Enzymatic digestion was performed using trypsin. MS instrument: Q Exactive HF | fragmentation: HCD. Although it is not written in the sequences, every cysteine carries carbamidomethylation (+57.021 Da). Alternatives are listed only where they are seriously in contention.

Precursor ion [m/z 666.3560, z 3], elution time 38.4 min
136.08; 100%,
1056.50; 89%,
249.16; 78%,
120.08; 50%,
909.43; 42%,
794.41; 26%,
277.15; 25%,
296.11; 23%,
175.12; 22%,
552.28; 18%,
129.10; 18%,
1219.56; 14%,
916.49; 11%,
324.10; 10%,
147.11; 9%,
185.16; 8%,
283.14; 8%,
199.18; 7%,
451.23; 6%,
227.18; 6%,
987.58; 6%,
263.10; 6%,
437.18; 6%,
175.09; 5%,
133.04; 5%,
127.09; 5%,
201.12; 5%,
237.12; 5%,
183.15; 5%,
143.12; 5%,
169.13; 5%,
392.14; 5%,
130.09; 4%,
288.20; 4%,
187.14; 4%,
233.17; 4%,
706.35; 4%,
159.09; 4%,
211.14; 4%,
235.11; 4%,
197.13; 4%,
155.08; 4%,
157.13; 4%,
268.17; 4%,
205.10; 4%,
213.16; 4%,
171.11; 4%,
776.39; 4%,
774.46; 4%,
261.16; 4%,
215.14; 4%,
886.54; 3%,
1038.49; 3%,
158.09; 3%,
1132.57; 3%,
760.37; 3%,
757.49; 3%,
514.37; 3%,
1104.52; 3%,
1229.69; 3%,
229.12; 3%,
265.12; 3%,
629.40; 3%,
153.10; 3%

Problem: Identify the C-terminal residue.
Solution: R (arginine).

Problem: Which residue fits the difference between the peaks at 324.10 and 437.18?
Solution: Difference 113.08, in line with leucine or isoleucine (L/I) (residue mass 113.08).

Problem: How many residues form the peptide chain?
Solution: 16 residues in total.

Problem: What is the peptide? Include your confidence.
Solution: CYLLFANQTEKDILLR
Confidence: confident, 99%

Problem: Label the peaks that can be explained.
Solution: 120.08 = immonium F | 133.04 = a1 | 136.08 = immonium Y | 158.09 = y1-NH3 | 175.12 = y1 | 288.20 = y2 | 296.11 = a2 | 324.10 = b2 | 437.18 = b3 | 514.37 = y4 | 629.40 = y5 | 757.49 = y6 | 886.54 = y7 | 987.58 = y8 | 1229.69 = y10
Another precursor seems to contribute: LYFDELTFER (2+, m/z 666.83): 277.15 = b2 | 451.23 = y3 | 552.28 = y4 | 794.41 = y6 | 909.43 = y7 | 1056.50 = y8 | 1219.56 = y9